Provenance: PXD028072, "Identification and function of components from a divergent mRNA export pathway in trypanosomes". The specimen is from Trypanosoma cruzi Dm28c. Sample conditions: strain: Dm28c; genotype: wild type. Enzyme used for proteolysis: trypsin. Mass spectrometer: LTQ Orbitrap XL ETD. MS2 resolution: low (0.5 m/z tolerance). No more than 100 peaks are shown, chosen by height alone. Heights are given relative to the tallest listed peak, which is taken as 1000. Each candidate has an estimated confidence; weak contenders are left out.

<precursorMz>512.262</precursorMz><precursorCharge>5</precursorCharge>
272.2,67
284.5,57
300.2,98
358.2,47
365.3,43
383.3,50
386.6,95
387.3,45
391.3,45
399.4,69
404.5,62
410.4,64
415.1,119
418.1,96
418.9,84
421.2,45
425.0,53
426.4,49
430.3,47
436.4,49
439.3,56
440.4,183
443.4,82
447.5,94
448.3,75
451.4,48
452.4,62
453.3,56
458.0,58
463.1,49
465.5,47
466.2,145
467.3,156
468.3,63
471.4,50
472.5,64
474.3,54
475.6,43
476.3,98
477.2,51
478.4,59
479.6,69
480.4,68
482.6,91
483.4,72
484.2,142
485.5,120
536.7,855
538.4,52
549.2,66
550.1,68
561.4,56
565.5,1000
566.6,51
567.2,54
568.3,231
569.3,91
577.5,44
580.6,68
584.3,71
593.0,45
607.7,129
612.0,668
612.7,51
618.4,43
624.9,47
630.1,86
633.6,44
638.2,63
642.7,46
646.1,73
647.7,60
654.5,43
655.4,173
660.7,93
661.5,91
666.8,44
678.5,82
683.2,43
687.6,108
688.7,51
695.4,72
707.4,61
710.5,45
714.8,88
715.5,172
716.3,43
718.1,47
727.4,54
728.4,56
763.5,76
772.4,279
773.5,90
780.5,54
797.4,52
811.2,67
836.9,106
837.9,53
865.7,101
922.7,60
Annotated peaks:
mz,ion
772.4,y(8)
568.3,y(6)
440.4,y(4)
715.5,y(7)
484.2,a(4)
415.1,b(3)
836.9,b(14)^2+
300.2,b(2)
569.3,y(6) 13C
773.5,y(8) 13C
443.4,y(9)^2+
272.2,a(2)
797.4,b(6)
383.3,y(3)
716.3,y(7) 13C
Match: LWDPEREEKVDGAFIGFGAGVHK
Est. probability: 99%
Mods: none | Molecular formula: C117H173N31O34 | Calculated mass: 2556.2761 Da | Explained intensity: 18% | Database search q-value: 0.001 | Species: Trypanosoma cruzi | Neutral mass: 2556.274 Da